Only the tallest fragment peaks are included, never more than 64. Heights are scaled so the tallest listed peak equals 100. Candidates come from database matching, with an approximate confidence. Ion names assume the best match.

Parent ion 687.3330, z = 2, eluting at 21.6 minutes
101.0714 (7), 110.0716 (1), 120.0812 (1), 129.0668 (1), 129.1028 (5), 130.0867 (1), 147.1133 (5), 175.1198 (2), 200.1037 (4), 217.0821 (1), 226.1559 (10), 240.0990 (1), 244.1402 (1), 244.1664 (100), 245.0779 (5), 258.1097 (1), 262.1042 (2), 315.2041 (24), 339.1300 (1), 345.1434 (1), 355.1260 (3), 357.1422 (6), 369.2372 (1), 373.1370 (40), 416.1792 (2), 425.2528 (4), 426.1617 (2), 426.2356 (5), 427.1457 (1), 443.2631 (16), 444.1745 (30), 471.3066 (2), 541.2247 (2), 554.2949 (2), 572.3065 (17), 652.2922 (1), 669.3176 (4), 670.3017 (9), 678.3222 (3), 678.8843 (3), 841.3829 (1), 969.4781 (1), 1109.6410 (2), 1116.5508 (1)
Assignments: 101.0714 is Imm-Q, 129.1028 is y1-H2O, 147.1133 is y1, 678.3222 is precursor-H2O(2+), 1116.5508 is y9, 130.0867 is y1-NH3, 258.1097 is b2, 120.0812 is Imm-F, 240.0990 is b2-H2O, 969.4781 is y8, 841.3829 is y7
Suggested sequence: EQFKEFSEMAK
Conf.: very likely, 90%
Modifications: none | Molecular formula: C61H92N14O20S | Error: +13.2 ppm | Matched intensity: 8% | Protein's organism: Methanococcus maripaludis | Order taken from the database: E1-Q2, E5-A10

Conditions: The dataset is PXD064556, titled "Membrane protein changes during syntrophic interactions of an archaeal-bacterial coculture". Species listed for the study: Nitratidesulfovibrio vulgaris str. Hildenborough and Methanococcus maripaludis S2. Sample details: material: whole cells; medium: CCMA medium, anaerobic, 37 °C; time: stationary phase. The protease used was trypsin. The spectra come from Orbitrap Exploris 480, and fragmentation was by HCD.